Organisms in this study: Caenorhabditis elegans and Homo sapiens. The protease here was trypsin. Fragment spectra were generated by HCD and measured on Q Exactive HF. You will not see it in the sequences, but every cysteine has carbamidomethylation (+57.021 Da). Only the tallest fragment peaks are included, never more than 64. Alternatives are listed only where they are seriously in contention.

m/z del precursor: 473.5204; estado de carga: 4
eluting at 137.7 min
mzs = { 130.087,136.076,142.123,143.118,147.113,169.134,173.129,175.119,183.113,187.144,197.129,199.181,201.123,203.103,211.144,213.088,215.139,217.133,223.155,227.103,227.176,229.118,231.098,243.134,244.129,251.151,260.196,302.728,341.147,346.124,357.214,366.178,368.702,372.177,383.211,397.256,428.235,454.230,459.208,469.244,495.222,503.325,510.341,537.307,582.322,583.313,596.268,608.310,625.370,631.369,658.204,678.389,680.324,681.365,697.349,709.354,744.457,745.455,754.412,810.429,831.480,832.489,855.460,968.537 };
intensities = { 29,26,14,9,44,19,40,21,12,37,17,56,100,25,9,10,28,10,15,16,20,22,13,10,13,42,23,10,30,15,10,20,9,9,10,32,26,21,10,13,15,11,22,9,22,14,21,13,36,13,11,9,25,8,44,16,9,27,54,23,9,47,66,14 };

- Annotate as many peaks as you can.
  147.11 [y1 +K], 260.20 [y2 +L], 397.26 [y3 +H], 510.34 [y4 +L], 625.37 [y5 +D], 754.41 [y6 +E], 855.46 [y7 +T], 428.24 [y7++], 968.54 [y8 +L], 229.12 [b2 +DL], 357.21 [b3 +K], 583.31 [b5 +PE], 697.35 [b6 +N], 810.43 [b7 +L], 582.32 [b15+++], 130.09 [y1-NH3], 368.70 [y6-H2O++], 680.32 [b6-NH3], 201.12 [a2], 187.14 [internal LT-CO], 197.13 [internal LT-H2O], 199.18 [internal LL-CO], 203.10 [internal TE-CO], 213.09 [internal TE-H2O], 215.14 [internal LT], 223.16 [internal LH-CO], 227.10 [internal PE], 227.18 [internal LL], 231.10 [internal TE], 251.15 [internal LH], 341.15 [internal PEN], 346.12 [internal TED], 366.18 [internal DLH], 454.23 [internal PENL], 459.21 [internal LTED], 469.24 [internal KPEN], 495.22 [internal EDLH]

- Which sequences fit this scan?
  DLKPENLLLTEDLHLK 99%

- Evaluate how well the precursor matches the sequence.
  Using the theoretical m/z of 473.5188, one obtains an error of +3.3 ppm.

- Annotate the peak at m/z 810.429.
  Identity of m/z 810.429: b7 - the first 7 residues (DLKPENL), charge 1+.